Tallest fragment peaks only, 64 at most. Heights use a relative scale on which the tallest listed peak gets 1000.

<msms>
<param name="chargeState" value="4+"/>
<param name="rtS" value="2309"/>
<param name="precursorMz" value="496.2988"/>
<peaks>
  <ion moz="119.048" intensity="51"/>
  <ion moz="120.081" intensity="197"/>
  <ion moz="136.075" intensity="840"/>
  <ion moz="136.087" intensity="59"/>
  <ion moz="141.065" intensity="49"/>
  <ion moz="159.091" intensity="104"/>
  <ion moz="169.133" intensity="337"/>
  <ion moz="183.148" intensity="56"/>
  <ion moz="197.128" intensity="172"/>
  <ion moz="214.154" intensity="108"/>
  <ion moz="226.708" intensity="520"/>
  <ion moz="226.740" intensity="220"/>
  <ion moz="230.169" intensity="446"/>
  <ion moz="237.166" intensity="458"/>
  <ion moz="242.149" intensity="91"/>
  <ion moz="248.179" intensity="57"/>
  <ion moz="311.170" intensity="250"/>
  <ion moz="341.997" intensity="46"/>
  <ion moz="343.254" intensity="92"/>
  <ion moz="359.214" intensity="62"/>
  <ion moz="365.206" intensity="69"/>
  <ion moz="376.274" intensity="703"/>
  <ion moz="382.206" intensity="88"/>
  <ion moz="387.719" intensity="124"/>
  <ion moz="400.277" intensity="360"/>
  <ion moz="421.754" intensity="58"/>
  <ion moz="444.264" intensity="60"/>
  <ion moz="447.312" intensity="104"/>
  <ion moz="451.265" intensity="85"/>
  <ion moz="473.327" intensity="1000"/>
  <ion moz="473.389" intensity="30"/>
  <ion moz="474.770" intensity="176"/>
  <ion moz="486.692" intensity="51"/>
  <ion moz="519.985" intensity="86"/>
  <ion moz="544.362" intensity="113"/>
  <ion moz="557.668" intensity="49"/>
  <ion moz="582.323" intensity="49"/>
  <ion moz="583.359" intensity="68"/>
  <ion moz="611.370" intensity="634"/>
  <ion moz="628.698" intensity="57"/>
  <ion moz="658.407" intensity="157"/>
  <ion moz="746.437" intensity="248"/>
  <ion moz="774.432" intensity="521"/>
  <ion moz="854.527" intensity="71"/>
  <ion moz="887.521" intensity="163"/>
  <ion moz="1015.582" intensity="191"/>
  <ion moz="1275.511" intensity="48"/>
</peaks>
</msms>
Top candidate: [+229.1629]-LGPNYLQLPVNAPK[+229.1629]
Match probability: 99%
Mods: a TMT 6/10/11-plex tag on the N-terminus and a TMT 6/10/11-plex tag on K14; Elemental formula: C87[13C]8H154N20[15N]2O23; Calculated monoisotopic mass: 1981.1766 Da; Cleavages seen: 11 of 13; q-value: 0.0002
Ions assigned: {"imm(Y)": 136.075, "int PV-28": 169.133, "int PV": 197.128, "int LQ-28": 214.154, "tag ion": 230.169, "y2^2": 237.166, "int LQ": 242.149, "int PVN": 311.170, "b1": 343.254, "y1": 376.274, "int PVNA": 382.206, "b2": 400.277, "y2": 473.327, "y3": 544.362, "b4": 611.370, "y4": 658.407, "a5": 746.437, "b5": 774.432, "y6": 854.527, "b6": 887.521, "b7": 1015.582}

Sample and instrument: Source species: Arabidopsis thaliana. Sample conditions: material: whole seedlings. Enzyme used for proteolysis: trypsin. Instrument: Q Exactive (fragmentation by HCD).